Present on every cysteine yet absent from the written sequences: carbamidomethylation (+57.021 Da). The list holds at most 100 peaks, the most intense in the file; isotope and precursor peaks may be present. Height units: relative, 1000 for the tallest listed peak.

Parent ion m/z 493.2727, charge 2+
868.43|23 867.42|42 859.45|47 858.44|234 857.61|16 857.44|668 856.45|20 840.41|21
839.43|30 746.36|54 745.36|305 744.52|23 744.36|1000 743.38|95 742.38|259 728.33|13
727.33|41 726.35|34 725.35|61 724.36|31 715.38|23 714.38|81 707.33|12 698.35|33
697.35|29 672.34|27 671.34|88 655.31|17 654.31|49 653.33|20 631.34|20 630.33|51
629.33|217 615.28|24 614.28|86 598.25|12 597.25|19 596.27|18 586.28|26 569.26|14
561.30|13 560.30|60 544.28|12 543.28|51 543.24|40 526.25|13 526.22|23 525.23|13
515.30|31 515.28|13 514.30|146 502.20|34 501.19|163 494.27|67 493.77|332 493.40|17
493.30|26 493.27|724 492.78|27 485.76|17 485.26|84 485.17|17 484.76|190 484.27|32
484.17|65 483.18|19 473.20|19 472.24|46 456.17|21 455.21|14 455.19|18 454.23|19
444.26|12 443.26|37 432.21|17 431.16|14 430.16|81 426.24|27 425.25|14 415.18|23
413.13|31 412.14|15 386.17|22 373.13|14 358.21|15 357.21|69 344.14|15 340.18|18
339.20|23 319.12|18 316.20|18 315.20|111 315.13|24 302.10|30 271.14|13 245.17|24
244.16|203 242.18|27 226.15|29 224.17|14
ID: KLN(+0.98)DAQAPK
Confidence: 99%
Next best: none found
Modified residues: deamidation on N3
Chemical formula: C42H72N12O15
Calculated monoisotopic mass: 984.5240 Da
Share of listed intensity explained: 84%
Cleavages seen: 8 of 8
Species: Staphylococcus aureus
Observed mass: 984.531 Da
Order taken from the database: none
Matched peaks:
- y7, 744.36
- parent^2, 493.27
- y8, 857.44
- parent^2 iso1, 493.77
- y7 iso1, 745.36
- b7, 742.38
- y8 iso1, 858.44
- y6, 629.33
- y2, 244.16
- parent-NH3^2, 484.76
- y5, 514.30
- y3, 315.20
- b7 iso1, 743.38
- b6, 671.34
- parent-NH3^2 iso1, 485.26
- N(+0.98)DAQ internal, 430.16
- a7, 714.38
- b3, 357.21
- parent^2 iso2, 494.27
- b7-NH3, 725.35
- y7 iso2, 746.36
- b5, 543.28
- y6 iso1, 630.33
- b6-NH3, 654.31
- y8 iso2, 859.45
- b4, 472.24
- y7-NH3, 727.33
- y4, 443.26
- y7-H2O, 726.35
- parent-H2O^2, 484.27
- b7-H2O, 724.36
- y5 iso1, 515.30
- b8, 839.43
- N(+0.98)DA internal, 302.10
- y2-H2O, 226.15
- b2, 242.18
- y4-NH3, 426.24
- b6 iso1, 672.34
- y2 iso1, 245.17
- a7 iso1, 715.38
- b3-H2O, 339.20
- LN(+0.98)DA internal, 415.18
- DAQA internal, 386.17
- y8-NH3, 840.41
- b6-H2O, 653.33
- b4-H2O, 454.23
- b3-NH3, 340.18
- y3 iso1, 316.20
- parent-NH3^2 iso2, 485.76
- b6-NH3 iso1, 655.31
- b3 iso1, 358.21
- b4-NH3, 455.21
- N(+0.98)DAQ internal iso1, 431.16
- y4-H2O, 425.25
- b2-H2O, 224.17
- b5-NH3, 526.25
- y7-NH3 iso1, 728.33
- a5, 515.28
- b5 iso1, 544.28

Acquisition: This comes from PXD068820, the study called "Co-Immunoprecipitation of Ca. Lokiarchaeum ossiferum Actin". Organism(s): Candidatus Lokiarchaeum ossiferum. Experimental condition: material: formaldehyde-crosslinked cell lysate; treatment: anti-Lokiactin antibody pull-down; extract: immunoprecipitation, on-bead digest. The digesting enzyme was trypsin. Data were collected on timsTOF HT.